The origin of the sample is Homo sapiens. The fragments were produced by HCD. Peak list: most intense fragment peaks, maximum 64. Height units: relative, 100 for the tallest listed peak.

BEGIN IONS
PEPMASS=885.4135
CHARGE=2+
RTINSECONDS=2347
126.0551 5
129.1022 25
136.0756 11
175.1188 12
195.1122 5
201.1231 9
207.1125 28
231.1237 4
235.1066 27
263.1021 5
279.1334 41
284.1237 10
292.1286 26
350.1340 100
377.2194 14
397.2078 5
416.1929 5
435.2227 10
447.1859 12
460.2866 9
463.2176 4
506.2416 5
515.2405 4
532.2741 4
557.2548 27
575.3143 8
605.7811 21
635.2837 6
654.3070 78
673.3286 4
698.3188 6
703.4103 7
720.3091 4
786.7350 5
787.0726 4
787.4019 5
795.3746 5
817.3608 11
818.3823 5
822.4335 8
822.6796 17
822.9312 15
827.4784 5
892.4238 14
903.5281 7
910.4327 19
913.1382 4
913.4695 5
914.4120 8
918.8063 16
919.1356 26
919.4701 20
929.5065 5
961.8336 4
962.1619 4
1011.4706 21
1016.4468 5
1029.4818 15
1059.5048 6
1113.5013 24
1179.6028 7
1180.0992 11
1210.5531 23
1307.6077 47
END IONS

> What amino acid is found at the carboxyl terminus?
Tyrosine, symbol Y.

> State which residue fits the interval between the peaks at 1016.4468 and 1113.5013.
The step is 97.0545; proline (P) has residue mass 97.0528 and matches it.

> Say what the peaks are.
136.0756	Y immonium
195.1122	int. PP
207.1125	a2
235.1066	b2
263.1021	int. FD
279.1334	y2
350.1340	b3
416.1929	y3
435.2227	a4
463.2176	b4
557.2548	y9++
605.7811	y10++
635.2837	int. PPPPMD
654.3070	y11++
673.3286	y5
698.3188	int. PPMDEK
1016.4468	y8
1113.5013	y9
1210.5531	y10
1307.6077	y11

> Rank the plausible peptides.
  SFDIPPPPMDEKHPY [99%]